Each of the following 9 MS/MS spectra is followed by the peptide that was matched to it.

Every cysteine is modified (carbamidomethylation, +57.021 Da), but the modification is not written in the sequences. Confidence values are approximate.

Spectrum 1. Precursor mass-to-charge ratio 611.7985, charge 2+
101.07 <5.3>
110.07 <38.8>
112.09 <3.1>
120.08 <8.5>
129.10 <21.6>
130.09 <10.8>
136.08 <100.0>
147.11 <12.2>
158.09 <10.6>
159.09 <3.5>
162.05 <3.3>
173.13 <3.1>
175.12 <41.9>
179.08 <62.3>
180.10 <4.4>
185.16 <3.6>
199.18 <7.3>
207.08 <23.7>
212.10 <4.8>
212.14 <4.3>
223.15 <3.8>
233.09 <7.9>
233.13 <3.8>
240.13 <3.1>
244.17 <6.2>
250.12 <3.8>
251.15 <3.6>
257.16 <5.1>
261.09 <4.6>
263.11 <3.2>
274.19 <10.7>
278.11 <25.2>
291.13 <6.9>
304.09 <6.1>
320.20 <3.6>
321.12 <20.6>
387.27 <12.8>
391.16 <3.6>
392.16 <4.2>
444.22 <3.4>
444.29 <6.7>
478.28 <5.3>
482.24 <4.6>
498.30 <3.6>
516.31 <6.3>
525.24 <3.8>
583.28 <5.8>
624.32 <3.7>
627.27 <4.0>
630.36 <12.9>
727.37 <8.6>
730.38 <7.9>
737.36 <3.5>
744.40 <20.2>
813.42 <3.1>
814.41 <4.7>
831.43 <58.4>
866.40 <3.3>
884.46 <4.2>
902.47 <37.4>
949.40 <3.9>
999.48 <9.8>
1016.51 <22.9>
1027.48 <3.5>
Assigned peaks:
175.12: y1 +R
274.19: y2 +V
387.27: y3 +L
516.31: y4 +E
630.36: y5 +N
744.40: y6 +N
831.43: y7 +S
902.47: y8 +A
1016.51: y9 +N
207.08: b1 +(carb)-Y
321.12: b2 +N
392.16: b3 +A
949.40: b8
158.09: y1-NH3
257.16: y2-NH3
498.30: y4-H2O
727.37: y6-NH3
813.42: y7-H2O
814.41: y7-NH3
884.46: y8-H2O
999.48: y9-NH3
304.09: b2-NH3
179.08: a1
112.09: imm(R-NH3)
136.08: imm(Y)
First choice: (carb)-YNASNNELVR
Estimated probability: 0.99
Lower-ranked matches: none
Protein: Small ribosomal subunit protein eS8 (RPS8, P62241)
Residues: 83-92
Taxon: Homo sapiens

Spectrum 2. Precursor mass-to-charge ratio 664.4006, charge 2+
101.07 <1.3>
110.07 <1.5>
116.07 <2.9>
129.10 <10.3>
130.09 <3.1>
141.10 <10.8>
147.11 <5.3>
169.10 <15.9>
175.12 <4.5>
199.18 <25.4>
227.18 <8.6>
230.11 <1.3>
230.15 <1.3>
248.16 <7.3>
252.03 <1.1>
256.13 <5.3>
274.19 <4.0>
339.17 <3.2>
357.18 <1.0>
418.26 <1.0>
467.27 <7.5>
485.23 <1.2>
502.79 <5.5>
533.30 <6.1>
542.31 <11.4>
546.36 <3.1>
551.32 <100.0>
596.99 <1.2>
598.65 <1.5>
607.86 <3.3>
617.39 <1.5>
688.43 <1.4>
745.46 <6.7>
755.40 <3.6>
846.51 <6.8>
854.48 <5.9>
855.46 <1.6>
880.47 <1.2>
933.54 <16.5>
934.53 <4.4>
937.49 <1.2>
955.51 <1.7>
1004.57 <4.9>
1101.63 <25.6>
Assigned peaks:
147.11: y1 +K
248.16: y2 +T
418.26: y4 +AV
546.36: y5 +K
688.43: y7 +AA
745.46: y8 +G
846.51: y9 +T
933.54: y10 +S
467.27: y10++
1004.57: y11 +A
502.79: y11++
1101.63: y12 +P
551.32: y12++
607.86: y13++ +I
227.18: b2 +II
129.10: y1-H2O
130.09: y1-NH3
230.15: y2-H2O
542.31: y12-H2O++
199.18: a2
141.10: PA-CO internal
169.10: PA internal
230.11: TGA internal
256.13: PAS internal
357.18: PAST internal
485.23: PASTGA internal
First choice: IIPASTGAAKAVTK
Estimated probability: 0.99
Lower-ranked matches: none
Protein: Glyceraldehyde-3-phosphate dehydrogenase, testis-specific (GAPDHS, O14556)
Residues: 278-291
Taxon: Homo sapiens

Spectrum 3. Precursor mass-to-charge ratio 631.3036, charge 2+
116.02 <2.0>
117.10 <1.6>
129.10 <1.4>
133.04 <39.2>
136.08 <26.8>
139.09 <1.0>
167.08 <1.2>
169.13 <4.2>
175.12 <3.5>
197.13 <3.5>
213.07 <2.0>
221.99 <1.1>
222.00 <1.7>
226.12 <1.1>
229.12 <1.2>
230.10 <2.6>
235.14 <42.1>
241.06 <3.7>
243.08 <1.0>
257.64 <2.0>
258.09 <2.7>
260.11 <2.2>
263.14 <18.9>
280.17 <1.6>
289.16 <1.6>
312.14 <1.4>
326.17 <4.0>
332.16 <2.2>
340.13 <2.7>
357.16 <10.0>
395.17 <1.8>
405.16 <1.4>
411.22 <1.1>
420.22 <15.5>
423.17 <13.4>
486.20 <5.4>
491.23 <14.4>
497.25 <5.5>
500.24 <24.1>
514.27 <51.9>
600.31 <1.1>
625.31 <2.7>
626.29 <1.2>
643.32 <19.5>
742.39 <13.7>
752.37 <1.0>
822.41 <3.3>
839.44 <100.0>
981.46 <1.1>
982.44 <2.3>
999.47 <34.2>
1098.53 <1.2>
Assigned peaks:
175.12: y1 +R
289.16: y2 +N
514.27: y4 +PQ
643.32: y5 +E
742.39: y6 +V
839.44: y7 +P
420.22: y7++
999.47: y8 +C
500.24: y8++
1098.53: y9 +V
263.14: b2 +YV
423.17: b3 +C
497.25: y4-NH3
625.31: y5-H2O
626.29: y5-NH3
822.41: y7-NH3
411.22: y7-H2O++
981.46: y8-H2O
982.44: y8-NH3
491.23: y8-H2O++
405.16: b3-H2O
235.14: a2
395.17: a3
169.13: PV-CO internal
197.13: PV internal
226.12: PQ internal
229.12: VE internal
230.10: CP-CO internal
258.09: CP internal
260.11: VC internal
326.17: PVE internal
357.16: VCP internal
486.20: CPVE internal
133.04: imm(C(cam))
136.08: imm(Y)
First choice: YVCPVEPQNR
Estimated probability: 0.99
Lower-ranked matches: none
Protein: Phosphoserine aminotransferase (PSAT1, Q9Y617)
Residues: 289-298
Taxon: Homo sapiens

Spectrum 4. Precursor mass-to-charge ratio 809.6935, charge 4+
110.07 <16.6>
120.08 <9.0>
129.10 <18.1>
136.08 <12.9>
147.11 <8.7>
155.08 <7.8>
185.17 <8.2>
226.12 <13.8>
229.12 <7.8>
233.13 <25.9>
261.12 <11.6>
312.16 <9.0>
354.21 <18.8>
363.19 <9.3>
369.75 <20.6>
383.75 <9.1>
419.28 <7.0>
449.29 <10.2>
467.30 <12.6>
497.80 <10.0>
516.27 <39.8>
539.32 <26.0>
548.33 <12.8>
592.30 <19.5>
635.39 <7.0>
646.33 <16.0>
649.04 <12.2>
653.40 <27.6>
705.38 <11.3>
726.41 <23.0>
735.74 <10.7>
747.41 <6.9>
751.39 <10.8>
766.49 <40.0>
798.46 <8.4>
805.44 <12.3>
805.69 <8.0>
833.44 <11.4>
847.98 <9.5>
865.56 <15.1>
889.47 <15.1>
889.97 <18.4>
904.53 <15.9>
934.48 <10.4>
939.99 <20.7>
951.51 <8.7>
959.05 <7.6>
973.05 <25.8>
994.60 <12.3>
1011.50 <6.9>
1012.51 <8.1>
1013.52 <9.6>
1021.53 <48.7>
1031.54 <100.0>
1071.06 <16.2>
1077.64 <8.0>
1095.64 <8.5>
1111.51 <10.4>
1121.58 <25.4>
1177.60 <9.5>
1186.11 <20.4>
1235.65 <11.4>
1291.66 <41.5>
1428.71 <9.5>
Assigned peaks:
147.11: y1 +K
363.19: y3 +SE
592.30: y5 +TQ
705.38: y6 +I
833.44: y7 +Q
934.48: y8 +T
1031.54: y9 +P
516.27: y9++
1291.66: y11 +PY
646.33: y11++
1428.71: y12 +H
889.47: y15++ +HVL
939.99: y16++ +T
1021.53: y17++ +Y
1071.06: y18++ +V
1121.58: y19++ +T
1186.11: y20++ +E
1235.65: y21++ +V
155.08: b2 +PG
226.12: b3 +A
354.21: b4 +K
467.30: b5 +I
653.40: b7 +SV
766.49: b8 +I
383.75: b8++
865.56: b9 +V
994.60: b10 +E
497.80: b10++
1095.64: b11 +T
548.33: b11++
847.98: b16++
904.53: b17++ +L
973.05: b18++ +H
649.04: b18+++
735.74: b20+++ +PY
129.10: y1-H2O
1013.52: y9-H2O
1012.51: y17-H2O++
1177.60: y20-NH3++
449.29: b5-H2O
635.39: b7-H2O
1077.64: b11-H2O
539.32: b11-H2O++
805.44: precursor-NH3++++
229.12: VE internal
233.13: PY-CO internal
261.12: PY internal
110.07: imm(H)
136.08: imm(Y)
805.69: precursor-NH3++++ M+1
889.97: y15++ M+1
First choice: PGAKISVIVETVYTHVLHPYPTQITQSEK
Estimated probability: 0.99
Lower-ranked matches: none
Protein: Dolichyl-diphosphooligosaccharide--protein glycosyltransferase subunit 1 (RPN1, P04843)
Residues: 123-151
Taxon: Homo sapiens

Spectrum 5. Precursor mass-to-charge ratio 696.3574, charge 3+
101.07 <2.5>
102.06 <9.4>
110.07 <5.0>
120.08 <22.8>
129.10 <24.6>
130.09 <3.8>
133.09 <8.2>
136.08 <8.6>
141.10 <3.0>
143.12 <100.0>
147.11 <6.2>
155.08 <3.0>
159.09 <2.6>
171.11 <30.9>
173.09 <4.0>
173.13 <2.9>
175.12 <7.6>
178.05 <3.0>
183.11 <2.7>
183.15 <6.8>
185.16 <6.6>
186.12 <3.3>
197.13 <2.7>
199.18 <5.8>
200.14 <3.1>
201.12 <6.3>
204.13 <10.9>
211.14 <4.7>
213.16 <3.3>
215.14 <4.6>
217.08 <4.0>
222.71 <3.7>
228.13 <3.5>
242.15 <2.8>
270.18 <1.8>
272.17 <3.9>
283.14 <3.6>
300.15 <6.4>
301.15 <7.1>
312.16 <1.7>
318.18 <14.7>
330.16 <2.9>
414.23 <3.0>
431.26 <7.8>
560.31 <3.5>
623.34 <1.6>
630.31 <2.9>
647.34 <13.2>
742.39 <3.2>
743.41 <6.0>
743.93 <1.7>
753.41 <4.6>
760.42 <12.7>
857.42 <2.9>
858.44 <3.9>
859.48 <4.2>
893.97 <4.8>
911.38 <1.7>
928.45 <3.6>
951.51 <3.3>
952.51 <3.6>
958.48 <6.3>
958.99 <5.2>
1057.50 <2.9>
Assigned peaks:
147.11: y1 +K
204.13: y2 +G
318.18: y3 +N
431.26: y4 +L
560.31: y5 +E
647.34: y6 +S
760.42: y7 +I
859.48: y8 +V
743.41: y13++
858.44: y15++ +DD
893.97: y16++ +A
958.48: y17++ +E
171.11: b2 +GI
300.15: b3 +E
129.10: y1-H2O
130.09: y1-NH3
186.12: y2-H2O
301.15: y3-NH3
414.23: y4-NH3
630.31: y6-NH3
143.12: a2
173.13: IS-CO internal
183.11: IS-H2O internal
185.16: VI-CO internal
200.14: LN-CO internal
201.12: IS internal
213.16: VI internal
217.08: SE internal
228.13: LN internal
312.16: ISE-H2O internal
330.16: ISE internal
102.06: imm(E)
First choice: GIEADDDRLNKVISELNGK isolated at M+1
Estimated probability: 0.85
Lower-ranked matches: GIEADDDRLN(deam)KVISELNGK [0.05]
Protein: Large ribosomal subunit protein P2 (RPLP2, P05387)
Residues: 31-49
Taxon: Homo sapiens

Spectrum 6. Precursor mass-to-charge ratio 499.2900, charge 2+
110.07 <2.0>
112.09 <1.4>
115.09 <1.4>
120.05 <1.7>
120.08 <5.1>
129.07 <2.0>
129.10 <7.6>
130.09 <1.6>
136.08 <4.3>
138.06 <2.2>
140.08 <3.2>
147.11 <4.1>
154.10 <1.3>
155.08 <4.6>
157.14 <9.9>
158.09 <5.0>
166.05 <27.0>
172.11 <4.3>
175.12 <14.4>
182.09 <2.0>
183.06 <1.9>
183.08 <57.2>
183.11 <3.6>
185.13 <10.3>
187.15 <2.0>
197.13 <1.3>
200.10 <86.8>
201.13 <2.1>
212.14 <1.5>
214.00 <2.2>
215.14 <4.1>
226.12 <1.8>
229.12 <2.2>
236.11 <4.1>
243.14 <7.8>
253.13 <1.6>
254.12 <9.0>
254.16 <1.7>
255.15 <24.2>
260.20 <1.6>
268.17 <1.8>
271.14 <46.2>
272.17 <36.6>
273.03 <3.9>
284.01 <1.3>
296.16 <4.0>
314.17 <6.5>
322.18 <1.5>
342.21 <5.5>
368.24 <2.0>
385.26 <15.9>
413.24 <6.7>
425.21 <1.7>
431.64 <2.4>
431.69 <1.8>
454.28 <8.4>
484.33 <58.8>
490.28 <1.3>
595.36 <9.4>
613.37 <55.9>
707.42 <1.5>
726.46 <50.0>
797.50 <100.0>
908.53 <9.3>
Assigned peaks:
175.12: y1 +R
272.17: y2 +P
385.26: y3 +I
484.33: y4 +V
613.37: y5 +E
726.46: y6 +L
797.50: y7 +A
200.10: b2 +AQ
271.14: b3 +A
158.09: y1-NH3
254.16: y2-H2O
255.15: y2-NH3
368.24: y3-NH3
595.36: y5-H2O
908.53: y8-NH3
454.28: y8-H2O++
182.09: b2-H2O
183.08: b2-NH3
253.13: b3-H2O
254.12: b3-NH3
172.11: a2
157.14: AL-CO internal
185.13: AL internal
201.13: EV-CO internal
215.14: LE-CO internal
229.12: EV internal
243.14: LE internal
296.16: ALE-H2O internal
314.17: ALE internal
342.21: LEV internal
413.24: ALEV internal
112.09: imm(R-NH3)
First choice: AQALEVIPR isolated at M+1
Estimated probability: 0.90
Lower-ranked matches: none
Protein: T-complex protein 1 subunit gamma (CCT3, P49368)
Residues: 441-449
Taxon: Homo sapiens

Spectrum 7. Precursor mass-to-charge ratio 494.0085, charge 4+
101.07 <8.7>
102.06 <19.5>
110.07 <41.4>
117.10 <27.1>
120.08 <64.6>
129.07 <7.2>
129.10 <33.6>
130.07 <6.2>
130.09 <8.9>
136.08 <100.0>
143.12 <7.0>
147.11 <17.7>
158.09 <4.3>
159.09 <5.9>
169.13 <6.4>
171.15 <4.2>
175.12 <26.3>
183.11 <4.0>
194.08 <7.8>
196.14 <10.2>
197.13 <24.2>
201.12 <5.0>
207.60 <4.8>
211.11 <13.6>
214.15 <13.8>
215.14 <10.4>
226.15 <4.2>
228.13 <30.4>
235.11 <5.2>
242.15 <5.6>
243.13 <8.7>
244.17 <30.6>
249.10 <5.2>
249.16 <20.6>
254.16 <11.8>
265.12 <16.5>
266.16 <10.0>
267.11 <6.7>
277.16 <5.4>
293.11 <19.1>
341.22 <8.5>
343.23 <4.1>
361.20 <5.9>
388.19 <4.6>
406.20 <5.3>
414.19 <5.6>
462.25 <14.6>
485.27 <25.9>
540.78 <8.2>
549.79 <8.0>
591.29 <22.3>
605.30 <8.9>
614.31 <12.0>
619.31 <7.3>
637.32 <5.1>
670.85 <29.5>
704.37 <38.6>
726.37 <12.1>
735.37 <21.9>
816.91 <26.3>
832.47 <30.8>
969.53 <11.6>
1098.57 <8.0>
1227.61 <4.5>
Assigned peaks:
175.12: y1 +R
361.20: y2 +W
462.25: y3 +T
591.29: y4 +E
704.37: y5 +I
832.47: y6 +K
969.53: y7 +H
485.27: y7++
1098.57: y8 +E
549.79: y8++
1227.61: y9 +E
614.31: y9++
670.85: y10++ +L
735.37: y11++ +E
816.91: y12++ +Y
228.13: b2 +VQ
341.22: b3 +I
158.09: y1-NH3
540.78: y8-H2O++
605.30: y9-H2O++
726.37: y11-H2O++
211.11: b2-NH3
214.15: QI-CO internal
215.14: EL-CO internal
242.15: QI internal
243.13: EL internal
249.10: EH-H2O internal
249.16: IY-CO internal
265.12: YE-CO internal
266.16: HK internal
267.11: EH internal
277.16: IY internal
293.11: YE internal
388.19: IYE-H2O internal
406.20: IYE internal
101.07: imm(Q)
102.06: imm(E)
110.07: imm(H)
136.08: imm(Y)
159.09: imm(W)
First choice: VQIYELEEHKIETWR
Estimated probability: 0.99
Lower-ranked matches: none

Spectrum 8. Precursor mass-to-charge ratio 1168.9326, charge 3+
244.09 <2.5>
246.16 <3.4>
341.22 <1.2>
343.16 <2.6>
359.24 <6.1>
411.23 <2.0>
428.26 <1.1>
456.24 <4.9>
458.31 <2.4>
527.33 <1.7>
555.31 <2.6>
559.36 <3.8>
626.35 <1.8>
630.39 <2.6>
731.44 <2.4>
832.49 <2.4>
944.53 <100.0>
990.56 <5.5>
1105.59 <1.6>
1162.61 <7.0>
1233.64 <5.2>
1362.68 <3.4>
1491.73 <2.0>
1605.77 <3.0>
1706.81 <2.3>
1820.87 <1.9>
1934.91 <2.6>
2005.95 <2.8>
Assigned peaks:
246.16: y2 +AR
359.24: y3 +L
458.31: y4 +V
559.36: y5 +T
630.39: y6 +A
731.44: y7 +T
832.49: y8 +T
990.56: y10 +GT
1105.59: y11 +D
1162.61: y12 +G
1233.64: y13 +A
1362.68: y14 +E
1491.73: y15 +E
1605.77: y16 +N
1706.81: y17 +T
1820.87: y18 +N
1934.91: y19 +N
2005.95: y20 +A
244.09: AGD internal
341.22: LVQ internal
343.16: VQD internal
456.24: LVQD internal
First choice: (ac)-KYKNIGAKLVQDVANNTNEEAGDGTTTATVLAR
Estimated probability: 0.99
Lower-ranked matches: none
Protein: 60 kDa heat shock protein, mitochondrial (HSPD1, P10809)
Residues: 89-121
Taxon: Homo sapiens

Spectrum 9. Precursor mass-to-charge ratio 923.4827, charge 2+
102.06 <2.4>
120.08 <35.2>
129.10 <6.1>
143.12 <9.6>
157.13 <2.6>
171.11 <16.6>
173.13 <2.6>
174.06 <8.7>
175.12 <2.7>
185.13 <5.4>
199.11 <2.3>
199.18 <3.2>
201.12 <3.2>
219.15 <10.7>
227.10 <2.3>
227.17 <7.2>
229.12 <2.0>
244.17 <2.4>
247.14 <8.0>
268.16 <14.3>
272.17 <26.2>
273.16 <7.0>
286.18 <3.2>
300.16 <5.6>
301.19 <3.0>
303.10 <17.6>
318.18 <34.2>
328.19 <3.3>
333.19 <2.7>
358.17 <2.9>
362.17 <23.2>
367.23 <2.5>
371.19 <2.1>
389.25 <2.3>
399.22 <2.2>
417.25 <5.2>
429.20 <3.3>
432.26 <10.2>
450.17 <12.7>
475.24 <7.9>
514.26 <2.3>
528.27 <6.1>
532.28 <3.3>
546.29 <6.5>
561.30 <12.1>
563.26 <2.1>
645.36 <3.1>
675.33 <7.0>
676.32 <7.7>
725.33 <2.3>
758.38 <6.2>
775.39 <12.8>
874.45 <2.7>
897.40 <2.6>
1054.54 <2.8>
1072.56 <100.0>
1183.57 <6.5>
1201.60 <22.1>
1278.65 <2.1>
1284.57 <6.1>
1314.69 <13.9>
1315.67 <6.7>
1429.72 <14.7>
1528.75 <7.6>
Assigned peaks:
333.19: y3 +RTG
432.26: y4 +V
561.30: y5 +E
676.32: y6 +D
775.39: y7 +V
1072.56: y10 +PTV
1201.60: y11 +E
1314.69: y12 +L
1429.72: y13 +D
171.11: b2 +AV
318.18: b3 +F
417.25: b4 +V
532.28: b5 +D
645.36: b6 +L
1054.54: y10-H2O
528.27: y10-NH3++
514.26: b5-H2O
143.12: a2
389.25: a4
173.13: TV-CO internal
199.11: PT internal
201.12: TV internal
219.15: VF-CO internal
227.10: EP internal
229.12: DL internal
247.14: VF internal
328.19: VDL internal
362.17: FVD internal
102.06: imm(E)
120.08: imm(F)
First choice: AVFVDLEPTVVDEVRTG
Estimated probability: 0.99
Lower-ranked matches: none

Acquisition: Sample organism: Homo sapiens. Tandem mass spectra were obtained by HCD.